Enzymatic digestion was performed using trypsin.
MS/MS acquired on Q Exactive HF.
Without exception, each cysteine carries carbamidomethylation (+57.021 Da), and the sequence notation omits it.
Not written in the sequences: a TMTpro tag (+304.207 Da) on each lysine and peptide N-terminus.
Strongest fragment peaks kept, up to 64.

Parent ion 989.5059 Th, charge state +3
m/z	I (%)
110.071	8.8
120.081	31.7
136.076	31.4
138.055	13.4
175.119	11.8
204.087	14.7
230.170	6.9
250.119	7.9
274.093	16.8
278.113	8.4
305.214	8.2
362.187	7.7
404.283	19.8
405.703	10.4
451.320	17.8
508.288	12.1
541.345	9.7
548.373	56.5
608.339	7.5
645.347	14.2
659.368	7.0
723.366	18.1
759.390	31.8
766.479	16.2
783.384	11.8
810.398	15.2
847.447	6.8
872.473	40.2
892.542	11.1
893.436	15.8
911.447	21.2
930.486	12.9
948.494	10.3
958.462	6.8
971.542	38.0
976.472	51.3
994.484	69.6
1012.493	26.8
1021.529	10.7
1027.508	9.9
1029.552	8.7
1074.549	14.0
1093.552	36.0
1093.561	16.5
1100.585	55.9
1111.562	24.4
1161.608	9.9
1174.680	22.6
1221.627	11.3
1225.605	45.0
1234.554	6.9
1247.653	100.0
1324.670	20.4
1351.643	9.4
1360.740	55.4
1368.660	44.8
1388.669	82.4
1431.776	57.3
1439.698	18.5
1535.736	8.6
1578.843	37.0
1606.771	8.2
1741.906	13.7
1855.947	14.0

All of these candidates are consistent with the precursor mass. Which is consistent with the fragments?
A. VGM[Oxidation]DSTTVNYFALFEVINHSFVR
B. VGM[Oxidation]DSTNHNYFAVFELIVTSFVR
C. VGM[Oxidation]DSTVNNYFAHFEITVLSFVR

VGM[Oxidation]DSTTVNYFALFEVINHSFVR, candidate A. A count of matched b and y ions gives 24 for A, 7 for B and 7 for C.

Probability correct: 99%
Peak annotations:
175.119  y1
508.288  y4
645.347  y5
759.390  y6
872.473  y7
971.542  y8
1100.585  y9
1247.653  y10
1360.740  y11
1431.776  y12
1578.843  y13
1741.906  y14
1855.947  y15
404.283  b1
608.339  b3
723.366  b4
810.398  b5
911.447  b6
1012.493  b7
1111.562  b8
1225.605  b9
1388.669  b10
1535.736  b11
1606.771  b12
659.368  b4-CH4SO
847.447  b6-CH4SO
893.436  b6-H2O
948.494  b7-CH4SO
994.484  b7-H2O
1093.552  b8-H2O
1161.608  b9-CH4SO
1324.670  b10-CH4SO
250.119  int NY-CO
278.113  int NY
110.071  imm H
120.081  imm F
136.076  imm Y
305.214  cleaved tag